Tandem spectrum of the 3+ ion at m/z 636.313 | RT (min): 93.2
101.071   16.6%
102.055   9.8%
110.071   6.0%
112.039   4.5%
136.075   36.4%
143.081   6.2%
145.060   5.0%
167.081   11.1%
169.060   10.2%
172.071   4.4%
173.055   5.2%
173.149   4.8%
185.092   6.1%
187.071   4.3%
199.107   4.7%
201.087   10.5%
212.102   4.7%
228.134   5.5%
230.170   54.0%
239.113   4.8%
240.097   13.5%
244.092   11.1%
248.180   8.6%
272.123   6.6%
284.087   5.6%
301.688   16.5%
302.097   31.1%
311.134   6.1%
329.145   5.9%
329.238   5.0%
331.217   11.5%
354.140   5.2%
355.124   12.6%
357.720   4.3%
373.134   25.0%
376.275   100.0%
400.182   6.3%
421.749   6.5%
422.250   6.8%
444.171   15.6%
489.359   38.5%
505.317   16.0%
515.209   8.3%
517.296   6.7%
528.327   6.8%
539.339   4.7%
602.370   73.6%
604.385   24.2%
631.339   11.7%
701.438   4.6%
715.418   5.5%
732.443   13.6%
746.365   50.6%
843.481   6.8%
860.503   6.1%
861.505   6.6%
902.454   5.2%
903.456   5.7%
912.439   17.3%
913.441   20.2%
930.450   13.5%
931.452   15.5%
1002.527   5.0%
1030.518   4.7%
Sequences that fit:
1. [+42.0106]-SGDAAAEQAAEYVPEK[+229.1629] (confidence 0.99)
Modified residues: acetylation on the N-terminus and a TMT 6/10/11-plex tag on K16
Elemental formula: C79[13C]4H128N19[15N]O31
Cleavages seen: 9 of 15
Precursor neutral mass: 1905.917 Da
Stretches of unproven order: S1-G2, E7-Y12
Annotated peaks:
m/z 101.071: immonium Q
m/z 102.055: a_1
m/z 136.075: immonium Y
m/z 143.081: AA internal
m/z 145.060: GD-CO internal
m/z 169.060: b_2-H2O
m/z 173.055: GD internal
m/z 187.071: b_2
m/z 201.087: AE internal
m/z 230.170: whole tag
m/z 244.092: GDA internal
m/z 272.123: AAE internal
m/z 284.087: b_3-H2O
m/z 301.688: y_3++
m/z 302.097: b_3
m/z 311.134: AEQ-H2O internal
m/z 329.145: AEQ internal
m/z 355.124: b_4-H2O
m/z 373.134: b_4
m/z 376.275: y_1
m/z 400.182: AAEQ internal
m/z 444.171: b_5
m/z 505.317: y_2
m/z 515.209: b_6
m/z 602.370: y_3
m/z 701.438: y_4

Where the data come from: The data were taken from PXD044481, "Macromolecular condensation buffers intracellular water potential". The biological source of the sample is Mus musculus. The sample: material: primary lung fibroblasts; tmt channels: control, hypoosmotic, hyperosmotic, low temperature, high temperature (duplicates) mixed in one run. The digesting enzyme was trypsin. Setup: Q Exactive, HCD.